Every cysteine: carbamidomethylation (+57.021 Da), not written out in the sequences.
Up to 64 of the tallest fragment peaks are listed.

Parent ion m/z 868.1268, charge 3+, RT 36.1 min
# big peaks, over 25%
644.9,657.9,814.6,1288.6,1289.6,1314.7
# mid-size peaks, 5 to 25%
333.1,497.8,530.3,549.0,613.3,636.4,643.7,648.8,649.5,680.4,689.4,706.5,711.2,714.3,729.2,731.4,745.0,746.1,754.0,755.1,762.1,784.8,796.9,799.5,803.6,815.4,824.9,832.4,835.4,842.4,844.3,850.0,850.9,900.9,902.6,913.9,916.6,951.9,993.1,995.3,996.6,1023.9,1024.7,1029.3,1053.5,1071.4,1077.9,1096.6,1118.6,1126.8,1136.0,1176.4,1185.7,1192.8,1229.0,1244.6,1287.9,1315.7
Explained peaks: y_3 +VSK 333.1, y_7 689.4, y_8 +N 803.6, y_9 +L 916.6, y_12 +PDC 1288.6, y_12++ 644.9, y_13++ +A 680.4, y_14++ +F 754.0, y_17++ +PVT 902.6, y_19++ +SR 1023.9, b_7 799.5, b_10 +PVT 1096.6, b_10++ 549.0, b_12 +FA 1314.7, b_12++ 657.9, b_13++ +P 706.5, b_15++ +DC 844.3, b_16++ +L 900.9, b_18++ +NA 993.1, b_21++ +ADV 1136.0, b_23++ +VS 1229.0, y_5-NH3 530.3, y_14-H2O++ 745.0, y_22-H2O++ 1192.8, b_12-H2O++ 648.8, b_21-H2O++ 1126.8, y_12 M+1 1289.6, b_12 M+1 1315.7
Match: LSELLSRPVTFAPDCLNAADVVSK (99%)
Modifications: only the fixed ones | Formula: C114H188N30O37S | Theoretical neutral mass: 2601.3472 Da | Mass error: +4.4 ppm | Bonds covered: 12 of 23 | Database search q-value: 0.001 | Residues whose order the peaks leave open: L1-L5, S6-R7, P8-T10, D14-C15, A19-V21, V22-S23

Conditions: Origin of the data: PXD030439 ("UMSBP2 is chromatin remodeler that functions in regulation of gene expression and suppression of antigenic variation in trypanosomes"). Source organism: Trypanosoma brucei. Sample conditions: material: cell lysate; treatment: affinity pull-down with TbUMSBP2 bait; extract: high-salt eluate, SDS-PAGE gel band, tryptic digest. Protease used: trypsin. MS2 spectra: CID, acquired on LTQ Orbitrap. Expect fragment mass errors of up to 0.5 m/z.